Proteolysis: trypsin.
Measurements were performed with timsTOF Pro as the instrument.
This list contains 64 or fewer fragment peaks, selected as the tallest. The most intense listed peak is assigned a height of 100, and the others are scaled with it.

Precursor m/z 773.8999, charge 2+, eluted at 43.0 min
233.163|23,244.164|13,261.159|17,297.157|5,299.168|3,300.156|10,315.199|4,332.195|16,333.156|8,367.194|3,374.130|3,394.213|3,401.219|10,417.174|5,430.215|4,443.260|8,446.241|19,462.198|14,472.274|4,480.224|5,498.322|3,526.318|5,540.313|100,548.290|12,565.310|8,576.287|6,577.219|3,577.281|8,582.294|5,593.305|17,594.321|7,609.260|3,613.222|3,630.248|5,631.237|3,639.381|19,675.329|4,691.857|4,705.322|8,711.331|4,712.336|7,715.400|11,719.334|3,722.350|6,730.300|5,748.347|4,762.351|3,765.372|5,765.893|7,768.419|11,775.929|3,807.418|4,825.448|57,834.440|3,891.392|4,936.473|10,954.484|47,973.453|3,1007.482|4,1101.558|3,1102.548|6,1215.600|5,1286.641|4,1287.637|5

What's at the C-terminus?
Residue: lysine (K).

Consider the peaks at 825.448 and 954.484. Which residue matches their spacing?
The residue mass of glutamate (E) is 129.043, which matches the gap of 129.036.

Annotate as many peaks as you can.
244.164 → y2 +PK
315.199 → y3 +A
443.260 → y5 +GA
540.313 → y6 +P
639.381 → y7 +V
768.419 → y8 +E
825.448 → y9 +G
954.484 → y10 +E
1101.558 → y11 +F
1215.600 → y12 +N
1286.641 → y13 +A
261.159 → b2 +FI
332.195 → b3 +A
446.241 → b4 +N
593.305 → b5 +F
722.350 → b6 +E
1007.482 → b9 +GEV
936.473 → y10-H2O
691.857 → y14-NH3(2+)
576.287 → b5-NH3
705.322 → b6-NH3
762.351 → b7-NH3
891.392 → b8-NH3
233.163 → a2
565.310 → a5
765.372 → prec-NH3(2+)
297.157 → internal PGAA
299.168 → internal IAN
333.156 → internal ANF
462.198 → internal ANFE
1287.637 → y13 13C

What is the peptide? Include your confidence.
FIANFEGEVPGAAPK
ID confidence: firm, 99%

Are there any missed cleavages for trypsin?
Zero.

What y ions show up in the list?
y2, y3, y5, y6, y7, y8, y9, y10, y11, y12 and y13.

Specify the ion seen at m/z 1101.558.
The peak at m/z 1101.558 is assigned to y11, which represents the last 11 residues (FEGEVPGAAPK), charge 1+.

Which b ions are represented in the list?
b2, b3, b4, b5, b6 and b9.